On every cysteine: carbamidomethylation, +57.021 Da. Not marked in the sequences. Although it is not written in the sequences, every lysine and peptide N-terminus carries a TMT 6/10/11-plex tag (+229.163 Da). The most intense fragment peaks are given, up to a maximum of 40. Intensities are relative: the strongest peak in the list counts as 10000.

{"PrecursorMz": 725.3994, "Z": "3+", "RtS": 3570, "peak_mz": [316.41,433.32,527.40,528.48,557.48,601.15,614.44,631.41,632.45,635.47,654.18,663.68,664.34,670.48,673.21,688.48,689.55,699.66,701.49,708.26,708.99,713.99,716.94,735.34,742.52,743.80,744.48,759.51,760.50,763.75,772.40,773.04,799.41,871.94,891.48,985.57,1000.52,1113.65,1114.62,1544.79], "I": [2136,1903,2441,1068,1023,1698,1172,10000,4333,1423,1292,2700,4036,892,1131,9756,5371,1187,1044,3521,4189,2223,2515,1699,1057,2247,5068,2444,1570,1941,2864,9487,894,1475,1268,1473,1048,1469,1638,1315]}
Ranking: {"LALSQN[Deamidated]QQSSGAAGPTGK": 0.65, "LALSQNQ[Deamidated]QSSGAAGPTGK": 0.30}
The doubt is over which residue is modified.
Source protein: Luc7-like protein 3 (LUC7L3, O95232)
Residues: 107-124
Species: Homo sapiens
Assigned peaks, taking the likeliest candidate: 433.32: y2 | 631.41: y4 | 316.41: y4++ | 688.48: y5 | 759.51: y6 | 716.94: y13++ | 527.40: b3 | 614.44: b4 | 742.52: b5 | 985.57: b7 | 1113.65: b8 | 557.48: b8++ | 601.15: b9++ | 673.21: b11++ | 708.26: b12++ | 743.80: b13++ | 670.48: y5-H2O | 635.47: b10-H2O++ | 664.34: b11-H2O++ | 699.66: b12-H2O++ | 871.94: b16++ or y16-H2O++ | 528.48: b3 13C | 632.45: y4 13C | 689.55: y5 13C | 760.50: y6 13C

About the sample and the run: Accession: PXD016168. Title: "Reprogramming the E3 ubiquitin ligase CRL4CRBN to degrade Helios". Taxon: Homo sapiens. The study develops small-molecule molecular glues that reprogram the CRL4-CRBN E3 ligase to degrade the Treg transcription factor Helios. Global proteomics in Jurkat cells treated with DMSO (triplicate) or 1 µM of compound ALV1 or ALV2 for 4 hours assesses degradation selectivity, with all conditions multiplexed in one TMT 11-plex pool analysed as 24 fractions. Conditions of this sample: run type: fraction series; strain: Jurkat; material: cells; health: T-cell acute lymphoblastic leukemia cell line; time: 4 hours; tmt channels: vehicle (DMSO) x3, ALV1 1 µM, ALV2 1 µM; fraction: 8. Peptides were generated by digestion with trypsin. Instrument = Orbitrap Fusion Lumos; fragmentation = CID. MS2 resolution: low (0.5 m/z tolerance).